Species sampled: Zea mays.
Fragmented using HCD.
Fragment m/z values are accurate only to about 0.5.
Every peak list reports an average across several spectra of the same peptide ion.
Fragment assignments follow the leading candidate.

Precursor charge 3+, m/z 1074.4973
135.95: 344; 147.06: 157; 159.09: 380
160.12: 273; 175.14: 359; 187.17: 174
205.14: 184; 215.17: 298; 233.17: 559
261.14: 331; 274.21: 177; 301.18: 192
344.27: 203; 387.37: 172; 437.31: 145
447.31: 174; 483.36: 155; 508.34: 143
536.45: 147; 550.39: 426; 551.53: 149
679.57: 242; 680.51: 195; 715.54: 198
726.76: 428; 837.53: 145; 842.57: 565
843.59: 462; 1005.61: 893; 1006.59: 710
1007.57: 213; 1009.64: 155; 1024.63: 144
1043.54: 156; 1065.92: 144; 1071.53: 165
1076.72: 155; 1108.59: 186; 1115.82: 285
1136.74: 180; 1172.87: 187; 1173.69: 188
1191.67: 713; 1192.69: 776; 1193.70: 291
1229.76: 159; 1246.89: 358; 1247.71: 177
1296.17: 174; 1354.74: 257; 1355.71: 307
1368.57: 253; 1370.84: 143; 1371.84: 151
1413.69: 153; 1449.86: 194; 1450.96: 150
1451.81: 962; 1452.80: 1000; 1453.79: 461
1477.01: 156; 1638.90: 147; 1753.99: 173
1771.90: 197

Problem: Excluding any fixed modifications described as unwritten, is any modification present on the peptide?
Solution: None.

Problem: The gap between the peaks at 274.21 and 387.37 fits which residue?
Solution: Here the gap is 113.16, a match for leucine or isoleucine (L/I) with its residue mass of 113.08.

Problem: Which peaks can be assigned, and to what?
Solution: 175.14 = y(1) +R, 274.21 = y(2) +V, 387.37 = y(3) +L, 550.39 = y(4) +Y, 679.57 = y(5) +E, 842.57 = y(6) +Y, 1005.61 = y(7) +Y, 1191.67 = y(8) +W, 1354.74 = y(9) +Y, 1451.81 = y(10) +P, 233.17 = b(2) +MT, 1071.53 = b(10), 536.45 = b(10)++, 1370.84 = b(13) +VAE, 1173.69 = y(8)-H2O, 215.17 = b(2)-H2O, 344.27 = b(3)-H2O, 205.14 = a(2), 1043.54 = a(10), 726.76 = y(10)++ or b(14)-H2O++, 159.09 = imm W, 551.53 = y(4) isotope, 1006.59 = y(7) isotope, 1371.84 = b(13) isotope, 1452.80 = y(10) isotope

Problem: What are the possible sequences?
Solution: MTESSVLDAHVAEVDGEPYWYYEYLVR
Assignment confidence: 99%

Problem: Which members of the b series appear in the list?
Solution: b2, b10 and b13.

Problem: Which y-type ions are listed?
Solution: y1, y2, y3, y4, y5, y6, y7, y8, y9 and y10.

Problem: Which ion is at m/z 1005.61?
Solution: The signal at m/z 1005.61 corresponds to y(7), namely the last 7 residues (YYEYLVR), charge 1+.